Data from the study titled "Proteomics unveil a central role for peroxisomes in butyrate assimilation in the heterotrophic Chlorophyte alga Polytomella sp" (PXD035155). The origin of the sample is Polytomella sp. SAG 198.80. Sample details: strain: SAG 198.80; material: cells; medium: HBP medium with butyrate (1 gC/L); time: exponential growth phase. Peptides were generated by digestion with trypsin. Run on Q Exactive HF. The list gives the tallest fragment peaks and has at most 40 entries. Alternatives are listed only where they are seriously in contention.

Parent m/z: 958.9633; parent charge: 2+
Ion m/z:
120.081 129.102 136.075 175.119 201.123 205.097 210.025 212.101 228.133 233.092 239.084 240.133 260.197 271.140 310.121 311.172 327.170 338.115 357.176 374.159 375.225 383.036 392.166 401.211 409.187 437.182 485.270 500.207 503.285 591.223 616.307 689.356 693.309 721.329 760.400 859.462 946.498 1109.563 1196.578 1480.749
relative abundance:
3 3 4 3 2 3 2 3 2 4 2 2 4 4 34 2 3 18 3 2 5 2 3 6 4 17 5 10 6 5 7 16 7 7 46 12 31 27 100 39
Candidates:
1. C[Propionamide]YVGNLSYSVAWQDLK (confidence 75%)
Precursor neutral mass: 1915.912 Da
Matched peaks: 1196.58 is y(10); 760.40 is y(6); 1480.75 is y(13); 310.12 is a(2); 946.50 is y(8); 1109.56 is y(9); 338.12 is b(2); 437.18 is b(3); 689.36 is y(5); 859.46 is y(7); 721.33 is b(6); 503.29 is y(4); 485.27 is y(4)-H2O; 375.23 is y(3); 591.22 is b(5)-NH3; 409.19 is a(3); 260.20 is y(2); 271.14 is int VGN; 136.08 is immonium Y; 129.10 is y(1)-H2O; 357.18 is int QDL; 201.12 is int LS; 228.13 is int NL